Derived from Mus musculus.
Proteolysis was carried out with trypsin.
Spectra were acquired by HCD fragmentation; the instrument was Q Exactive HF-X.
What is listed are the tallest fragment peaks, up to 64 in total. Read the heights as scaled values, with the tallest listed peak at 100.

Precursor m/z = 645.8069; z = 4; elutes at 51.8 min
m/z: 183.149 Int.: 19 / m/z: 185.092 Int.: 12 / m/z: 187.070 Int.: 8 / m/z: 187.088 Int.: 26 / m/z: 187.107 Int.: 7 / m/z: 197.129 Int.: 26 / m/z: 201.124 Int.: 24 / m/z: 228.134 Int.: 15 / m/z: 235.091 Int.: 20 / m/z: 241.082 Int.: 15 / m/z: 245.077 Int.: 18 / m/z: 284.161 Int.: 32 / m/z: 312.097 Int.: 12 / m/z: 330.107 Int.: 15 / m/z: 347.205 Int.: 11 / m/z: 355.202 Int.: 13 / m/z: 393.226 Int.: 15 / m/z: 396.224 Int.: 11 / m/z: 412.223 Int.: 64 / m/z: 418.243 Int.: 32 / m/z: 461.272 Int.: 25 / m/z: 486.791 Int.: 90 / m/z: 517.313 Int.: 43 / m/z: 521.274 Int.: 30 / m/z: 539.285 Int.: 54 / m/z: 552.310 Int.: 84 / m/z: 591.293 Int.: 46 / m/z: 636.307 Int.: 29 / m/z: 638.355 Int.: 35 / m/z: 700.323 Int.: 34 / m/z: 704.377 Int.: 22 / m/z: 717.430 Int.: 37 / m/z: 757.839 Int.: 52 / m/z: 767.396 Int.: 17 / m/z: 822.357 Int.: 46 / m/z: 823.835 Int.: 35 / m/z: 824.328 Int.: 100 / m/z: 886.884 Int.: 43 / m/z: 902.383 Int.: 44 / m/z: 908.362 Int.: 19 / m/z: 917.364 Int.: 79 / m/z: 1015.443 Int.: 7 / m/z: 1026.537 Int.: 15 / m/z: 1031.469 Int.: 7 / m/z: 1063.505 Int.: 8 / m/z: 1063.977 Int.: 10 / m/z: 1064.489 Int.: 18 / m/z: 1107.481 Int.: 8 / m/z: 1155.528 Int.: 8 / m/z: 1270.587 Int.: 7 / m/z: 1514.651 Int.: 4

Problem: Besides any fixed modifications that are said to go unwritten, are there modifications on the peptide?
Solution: No, nothing to report.

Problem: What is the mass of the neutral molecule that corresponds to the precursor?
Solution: 2579.198 Da, i.e. (m/z − 1.00728) × 4.

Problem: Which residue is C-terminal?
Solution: Arginine, symbol R.

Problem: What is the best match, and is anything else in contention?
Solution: AVPVSPSAVEEDEDEDGHTVVATAR - 99%

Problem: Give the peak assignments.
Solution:
int PVS	284.161
y(3)	347.205
y(4)	418.243
y(5)	517.313
int PVSPSA	539.285
b(7)	638.355
y(13)++	700.323
y(7)	717.430
y(14)++	757.839
y(15)++	822.357
y(16)++	886.884
y(19)++	1015.443
y(10)	1026.537
y(20)++	1063.977
y(21)++	1107.481
y(12)	1270.587
y(14)	1514.651

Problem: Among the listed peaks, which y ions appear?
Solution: y3, y4, y5, y7, y10, y12, y13, y14, y15, y16, y19, y20 and y21.

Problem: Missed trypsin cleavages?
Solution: Zero missed sites.

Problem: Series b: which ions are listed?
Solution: b7.